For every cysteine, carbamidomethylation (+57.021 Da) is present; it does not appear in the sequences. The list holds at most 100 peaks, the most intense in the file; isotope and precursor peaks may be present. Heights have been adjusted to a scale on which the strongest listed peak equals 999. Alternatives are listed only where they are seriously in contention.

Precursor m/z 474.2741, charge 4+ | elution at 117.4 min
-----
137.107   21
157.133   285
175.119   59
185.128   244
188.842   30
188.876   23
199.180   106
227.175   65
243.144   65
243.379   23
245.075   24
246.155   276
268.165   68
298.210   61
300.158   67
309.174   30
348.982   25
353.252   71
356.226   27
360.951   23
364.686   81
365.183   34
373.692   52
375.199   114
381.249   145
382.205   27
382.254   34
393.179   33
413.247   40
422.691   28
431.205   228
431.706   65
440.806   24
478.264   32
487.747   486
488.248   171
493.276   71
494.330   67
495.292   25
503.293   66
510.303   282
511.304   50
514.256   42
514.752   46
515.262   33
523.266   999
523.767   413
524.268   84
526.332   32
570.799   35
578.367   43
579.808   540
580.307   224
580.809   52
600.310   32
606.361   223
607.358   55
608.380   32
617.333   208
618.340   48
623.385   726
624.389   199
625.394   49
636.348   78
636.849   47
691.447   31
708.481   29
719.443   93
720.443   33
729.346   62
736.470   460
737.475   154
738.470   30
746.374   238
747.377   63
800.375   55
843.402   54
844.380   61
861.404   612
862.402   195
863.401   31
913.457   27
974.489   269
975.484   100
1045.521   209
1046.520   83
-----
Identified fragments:
* 523.266 = y9 2+
* 623.385 = b6
* 861.404 = y7
* 579.808 = y10 2+
* 487.747 = y8 2+
* 736.470 = b7
* 523.767 = y9 2+ isotope
* 157.133 = internal-IA-CO
* 510.303 = b5
* 246.155 = y2
* 974.489 = y8
* 185.128 = internal-IA
* 746.374 = y6
* 431.205 = y7 2+
* 580.307 = y10 2+ isotope
* 606.361 = b6-NH3
* 1045.521 = y9
* 617.333 = y5
* 624.389 = b6 isotope
* 862.402 = y7 isotope
* 488.248 = y8 2+ isotope
* 737.475 = b7 isotope
* 381.249 = internal-PLGL
* 375.199 = y3
* 199.180 = internal-LL-CO
* 975.484 = y8 isotope
* 719.443 = b7-NH3
* 524.268 = y9 2+ 2nd isotope
* 1046.520 = y9 isotope
* 364.686 = y6-H2O 2+
* 636.348 = y11 2+
* 493.276 = b5-NH3
* 268.165 = internal-PLG
* 494.330 = internal-PLGLL
* 503.293 = y4
* 227.175 = internal-LL
* 431.706 = y7 2+ isotope
* 243.144 = b2
* 747.377 = y6 isotope
* 729.346 = y6-NH3
* 844.380 = y7-NH3
* 298.210 = internal-LIA
* 175.119 = y1
* 373.692 = y6 2+
* 580.809 = y10 2+ 2nd isotope
* 511.304 = b5 isotope
* 625.394 = b6 2nd isotope
* 618.340 = y5 isotope
* 636.849 = y11 2+ isotope
* 514.752 = y9-NH3 2+
* 514.256 = y9-H2O 2+
* 570.799 = y10-H2O 2+
* 382.254 = internal-PLGL isotope
* 365.183 = y6-NH3 2+
* 720.443 = b7-NH3 isotope
* 600.310 = y5-NH3
* 863.401 = y7 2nd isotope
* 309.174 = y5 2+
* 422.691 = y7-NH3 2+
* 382.205 = internal-NPLG
* 245.075 = internal-DE
Suggested sequence: KNPLGLLIALDENKEAR, confident, 99%
PTMs: none
Precursor mass error: -0.6 ppm
Matched intensity: 92%
Bonds covered: 13 of 16
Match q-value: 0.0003
Observed mass: 1893.067 Da
Residues the ladder does not order: K1-N2, P3-G5

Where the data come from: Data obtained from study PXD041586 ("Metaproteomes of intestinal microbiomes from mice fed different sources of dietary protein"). Conditions of this sample: strain: C57BL/6J; material: feces; treatment: 20% casein protein diet. Protease used: trypsin. Fragmentation was carried out by HCD, with Q Exactive HF as the instrument.